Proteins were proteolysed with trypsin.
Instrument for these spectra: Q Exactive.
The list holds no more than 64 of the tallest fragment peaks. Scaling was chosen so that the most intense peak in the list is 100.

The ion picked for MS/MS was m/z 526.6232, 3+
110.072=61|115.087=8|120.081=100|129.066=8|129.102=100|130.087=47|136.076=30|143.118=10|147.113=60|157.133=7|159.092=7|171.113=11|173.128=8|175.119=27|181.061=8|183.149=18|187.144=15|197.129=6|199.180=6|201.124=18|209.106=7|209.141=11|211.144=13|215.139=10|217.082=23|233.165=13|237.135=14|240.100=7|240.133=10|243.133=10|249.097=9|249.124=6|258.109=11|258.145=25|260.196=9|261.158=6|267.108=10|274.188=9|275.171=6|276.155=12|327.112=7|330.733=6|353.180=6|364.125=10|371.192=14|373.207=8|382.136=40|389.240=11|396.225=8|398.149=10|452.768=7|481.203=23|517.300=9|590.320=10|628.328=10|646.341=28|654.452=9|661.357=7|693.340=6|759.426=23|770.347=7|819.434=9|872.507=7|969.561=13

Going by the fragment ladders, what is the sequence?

With m/z 526.6232 and charge 3+, the precursor has a neutral mass of 1576.848 Da.

The y series is read from the C-terminus and starts from water plus a proton (19.018):
y1 147.113: +128.095 = K
y2 276.155: +129.042 = E
y3 389.240: +113.085 = L/I
y4 517.300: +128.060 = Q
y5 646.341: +129.041 = E
y6 759.426: +113.085 = L/I
y7 872.507: +113.081 = L/I
y8 969.561: +97.054 = P
Between the last y ion and the whole peptide (MH+): 608.29 = residues left unassigned

b-ion series, N-terminus onward, starting at 1.007 (a proton):
b? 382.136: +381.129 = residues left unassigned
b? 481.203: +99.067 = V
b? 819.434: +338.231 = residues left unassigned

Joining the ladders at b 481.203 and y 969.561: 128.10 = K

That gives [381.129]VKPLLEQLEK; these steps do not settle the rest. I and L are not distinguished.

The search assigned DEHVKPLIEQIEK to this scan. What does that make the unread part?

Gap 381.129 -> DEH (381.128)
Whole peptide: calculated 1576.846 Da, measured 1576.848.

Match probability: 99%
Interpreted peaks: imm(H) 110.07, y1-H2O 129.10, y1-NH3 130.09, y1 147.11, a2 217.08, y2-H2O 258.15, y2 276.16, int(IEQ-H2O) 353.18, b3-H2O 364.13, int(IEQ) 371.19, b3 382.14, y3 389.24, b4 481.20, y4 517.30, y5-H2O 628.33, y5 646.34, y6 759.43, b7 819.43, y7 872.51, y8 969.56